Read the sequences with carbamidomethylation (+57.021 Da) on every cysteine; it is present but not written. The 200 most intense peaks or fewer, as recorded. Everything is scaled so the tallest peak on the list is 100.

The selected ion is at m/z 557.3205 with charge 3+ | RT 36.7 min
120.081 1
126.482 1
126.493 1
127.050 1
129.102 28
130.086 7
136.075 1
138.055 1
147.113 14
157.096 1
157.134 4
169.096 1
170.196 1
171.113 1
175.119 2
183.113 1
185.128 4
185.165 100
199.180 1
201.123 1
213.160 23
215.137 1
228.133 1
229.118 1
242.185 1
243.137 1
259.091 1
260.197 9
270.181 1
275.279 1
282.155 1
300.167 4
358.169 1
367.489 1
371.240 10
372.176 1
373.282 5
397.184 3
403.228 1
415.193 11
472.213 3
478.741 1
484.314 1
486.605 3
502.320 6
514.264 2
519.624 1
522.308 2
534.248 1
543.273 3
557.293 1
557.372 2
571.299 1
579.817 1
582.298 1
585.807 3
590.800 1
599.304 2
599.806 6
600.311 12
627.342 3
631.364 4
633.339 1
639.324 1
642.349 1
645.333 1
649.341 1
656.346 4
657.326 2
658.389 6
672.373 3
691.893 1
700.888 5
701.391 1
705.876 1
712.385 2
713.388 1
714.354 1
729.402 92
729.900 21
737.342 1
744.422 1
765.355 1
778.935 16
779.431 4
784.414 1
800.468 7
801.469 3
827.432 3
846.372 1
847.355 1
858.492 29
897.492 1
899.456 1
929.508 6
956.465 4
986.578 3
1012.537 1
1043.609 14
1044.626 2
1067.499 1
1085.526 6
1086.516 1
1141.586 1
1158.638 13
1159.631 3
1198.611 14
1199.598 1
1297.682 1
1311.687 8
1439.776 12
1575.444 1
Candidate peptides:
1. LVGGGKDGKGGLEELLK: 99%
Modified residues: none
Chemical formula: C73H128N20O24
Share of listed intensity explained: 72%
Bond coverage: 13 of 16
From protein: D-3-phosphoglycerate dehydrogenase (SMACR_03452, A0A8S8ZXM4)
Protein positions: 235-251
Ions assigned: 129.102 y1-H2O, 130.086 y1-NH3, 147.113 y1, 157.096 int. VG, 171.113 int. GL, 185.165 a2, 213.160 b2, 228.133 int. GGL, 242.185 a3, 259.091 int. EE, 260.197 y2, 270.181 b3, 300.167 int. GGGK, 358.169 int. GGKD, 372.176 int. LEE, 373.282 y3, 484.314 y4-H2O, 486.605 y15^3+, 502.320 y4, 519.624 y16^3+, 522.308 y10^2+, 571.299 y11-NH3^2+, 579.817 y11^2+, 627.342 b7, 631.364 y5, 649.341 b14^2+, 672.373 y13^2+, 691.893 y14-H2O^2+, 700.888 y14^2+, 701.391 y14^2+ isotope, 705.876 b15^2+, 729.402 y15^2+, 729.900 y15^2+ isotope, 778.935 y16^2+, 779.431 y16^2+ isotope, 858.492 y8, 986.578 y9, 1043.609 y10, 1158.638 y11, 1159.631 y11 isotope, 1297.682 b14, 1439.776 y15-H2O

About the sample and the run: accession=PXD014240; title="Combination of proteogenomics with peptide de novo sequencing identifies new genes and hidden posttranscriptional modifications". Biological source: Sordaria macrospora. Experimental condition: strain: R19027 (wild type); genotype: wild type; genome: PRJNA391581; material: mycelium; time: 7 days; medium: BMM liquid medium; method: trypsin digestion, pH 8. Protease for the digest: trypsin.